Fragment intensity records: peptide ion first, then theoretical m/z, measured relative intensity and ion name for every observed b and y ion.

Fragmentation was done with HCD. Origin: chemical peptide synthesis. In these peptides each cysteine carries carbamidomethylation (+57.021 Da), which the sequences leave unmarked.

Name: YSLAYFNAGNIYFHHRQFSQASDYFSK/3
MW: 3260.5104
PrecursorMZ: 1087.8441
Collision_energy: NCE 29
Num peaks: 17
147.113 14 y1
234.145 41 y2
251.103 57 b2
364.187 70 b3
381.213 36 y3
435.224 100 b4
544.277 81 y4
598.287 23 b5
746.336 19 y6
800.879 20 y13^2+
817.373 23 y7
869.408 34 y14^2+
1024.474 44 y16^2+
1166.548 66 y19^2+
1202.067 67 y20^2+
1259.088 65 y21^2+
1332.623 100 y22^2+

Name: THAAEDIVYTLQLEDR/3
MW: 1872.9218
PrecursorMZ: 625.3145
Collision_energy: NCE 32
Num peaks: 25
175.119 28 y1
239.114 23 b2
290.146 19 y2
310.151 16 b3
313.132 2 b6^2+
330.669 1 y5^2+
369.674 1 b7^2+
381.188 9 b4
387.211 3 y6^2+
419.188 24 y3
500.740 2 b9^2+
510.231 10 b5
519.267 2 y8^2+
532.273 48 y4
551.264 3 b10^2+
625.258 74 b6
660.331 67 y5
738.342 100 b7
773.415 51 y6
837.410 70 b8
874.463 62 y7
1000.473 9 b9
1037.526 65 y8
1101.521 6 b10
1136.595 6 y9

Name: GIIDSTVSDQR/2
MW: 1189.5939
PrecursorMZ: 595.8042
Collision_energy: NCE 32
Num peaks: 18
171.113 38 b2
175.119 7 y1
284.197 9 b3
302.656 1 y5^2+
303.178 75 y2
353.180 1 y6^2+
396.696 1 y7^2+
399.224 4 b4
418.204 6 y3
486.256 1 b5
505.237 42 y4
510.751 1 y9^2+
587.304 2 b6
604.305 33 y5
705.353 30 y6
792.385 69 y7
907.412 100 y8
1020.496 33 y9

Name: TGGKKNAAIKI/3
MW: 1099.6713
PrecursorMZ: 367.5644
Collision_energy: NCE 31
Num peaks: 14
132.102 66 y1
159.076 25 b2
260.197 100 y2
344.193 7 b4
364.706 12 b8^2+
373.281 12 y3
471.808 7 y9^2+
472.288 18 b5
485.296 17 b10^2+
500.319 31 y10^2+
515.355 8 y5
728.405 16 b8
757.493 14 y7
841.489 8 b9

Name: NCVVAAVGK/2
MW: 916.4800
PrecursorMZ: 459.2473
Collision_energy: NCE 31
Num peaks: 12
147.113 21 y1
204.134 41 y2
275.081 47 b2
303.203 28 y3
374.149 18 b3
374.240 25 y4
402.226 4 y8^2+
445.277 51 y5
473.218 1 b4
544.345 100 y6
643.414 53 y7
803.444 5 y8

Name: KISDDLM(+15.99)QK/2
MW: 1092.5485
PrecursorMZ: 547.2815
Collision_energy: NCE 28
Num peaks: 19
147.113 6 y1
242.186 12 b2
275.171 6 y2
329.218 2 b3
336.682 1 b6^2+
410.199 2 b7^2+
422.207 6 y3
444.245 7 b4
474.229 1 b8^2+
483.234 1 y8^2+
535.291 13 y4
559.272 8 b5
650.318 12 y5
672.356 5 b6
765.345 8 y6
819.392 6 b7
852.377 100 y7
947.450 5 b8
965.461 40 y8